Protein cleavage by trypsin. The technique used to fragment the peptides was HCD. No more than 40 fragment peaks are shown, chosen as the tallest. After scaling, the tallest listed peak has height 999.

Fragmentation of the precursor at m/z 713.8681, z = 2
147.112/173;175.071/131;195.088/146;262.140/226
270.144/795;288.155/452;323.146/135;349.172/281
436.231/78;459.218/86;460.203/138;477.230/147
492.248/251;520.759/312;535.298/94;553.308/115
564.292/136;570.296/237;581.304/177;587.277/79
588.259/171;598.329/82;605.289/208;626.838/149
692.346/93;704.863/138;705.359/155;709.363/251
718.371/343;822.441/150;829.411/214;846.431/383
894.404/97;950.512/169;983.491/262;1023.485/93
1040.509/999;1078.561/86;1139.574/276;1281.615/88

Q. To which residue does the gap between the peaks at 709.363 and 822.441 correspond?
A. Between the peaks lies a gap of 113.078, matching leucine or isoleucine (L/I), for which the residue mass is 113.084.

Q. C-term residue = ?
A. Lysine [K].

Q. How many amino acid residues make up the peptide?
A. 13 residues long.

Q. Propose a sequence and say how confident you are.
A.
- SSLVGHQIQQSDK 99%

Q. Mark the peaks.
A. 1040.509 [y(9)] | 270.144 [b(3)-H2O] | 288.155 [b(3)] | 846.431 [y(7)] | 718.371 [y(6)] | 520.759 [y(9)++] | 349.172 [y(3)] | 1139.574 [y(10)] | 983.491 [y(8)] | 492.248 [y(8)++] | 709.363 [b(7)] | 570.296 [y(10)++] | 262.140 [y(2)] | 829.411 [y(7)-NH3] | 605.289 [y(5)] | 581.304 [b(6)] | 147.112 [y(1)] | 588.259 [y(5)-NH3] | 950.512 [b(9)] | 705.359 [p-NH3++] | 822.441 [b(8)] | 626.838 [y(11)++] | 477.230 [y(4)] | 195.088 [int(GH)] | 704.863 [p-H2O++] | 460.203 [y(4)-NH3] | 323.146 [int(GHQ)] | 175.071 [b(2)] | 553.308 [a(6)] | 1023.485 [y(9)-NH3] | 1078.561 [b(10)] | 459.218 [y(4)-H2O] | 587.277 [y(5)-H2O] | 436.231 [int(GHQI)]

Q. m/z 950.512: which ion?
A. For m/z 950.512, the assignment is b(9): the first 9 residues (SSLVGHQIQ), charge 1+.